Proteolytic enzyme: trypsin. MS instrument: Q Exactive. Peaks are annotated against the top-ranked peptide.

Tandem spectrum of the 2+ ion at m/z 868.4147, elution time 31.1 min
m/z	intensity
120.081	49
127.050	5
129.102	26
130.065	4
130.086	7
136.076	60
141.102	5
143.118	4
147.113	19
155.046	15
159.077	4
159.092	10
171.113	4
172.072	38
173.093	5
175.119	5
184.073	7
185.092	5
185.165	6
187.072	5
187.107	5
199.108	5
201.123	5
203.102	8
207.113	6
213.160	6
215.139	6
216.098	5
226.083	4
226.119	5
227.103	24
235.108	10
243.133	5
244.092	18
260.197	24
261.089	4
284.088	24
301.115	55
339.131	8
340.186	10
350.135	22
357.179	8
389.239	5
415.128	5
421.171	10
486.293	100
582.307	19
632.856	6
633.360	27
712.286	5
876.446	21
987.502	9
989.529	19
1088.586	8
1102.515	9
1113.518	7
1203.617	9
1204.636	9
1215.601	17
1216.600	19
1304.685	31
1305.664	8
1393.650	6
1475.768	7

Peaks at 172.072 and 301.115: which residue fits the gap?
The distance between the peaks is 129.043, which fits the residue mass of glutamate (E), 129.043.

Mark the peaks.
147.113 (y1 +K), 260.197 (y2 +L), 389.239 (y3 +E), 486.293 (y4 +P), 633.360 (y5 +F), 876.446 (y7 +NE), 989.529 (y8 +L), 1203.617 (y10 +DV), 1304.685 (y11 +T), 172.072 (b2 +GN), 301.115 (b3 +E), 129.102 (y1-H2O), 130.086 (y1-NH3), 155.046 (b2-NH3), 284.088 (b3-NH3), 415.128 (b4-NH3), 185.165 (int(VL-CO)), 199.108 (int(PE-CO)), 213.160 (int(VL)), 215.139 (int(EL-CO)), 216.098 (int(NE-CO)), 226.083 (int(NE-H2O)), 227.103 (int(PE)), 243.133 (int(EL)), 244.092 (int(NE)), 261.089 (int(EM)), 340.186 (int(PEL)), 357.179 (int(LNE)), 120.081 (imm(F))

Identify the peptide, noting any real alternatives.
GNEMTDVLNEFPELK [high]

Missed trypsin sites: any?
Zero missed sites.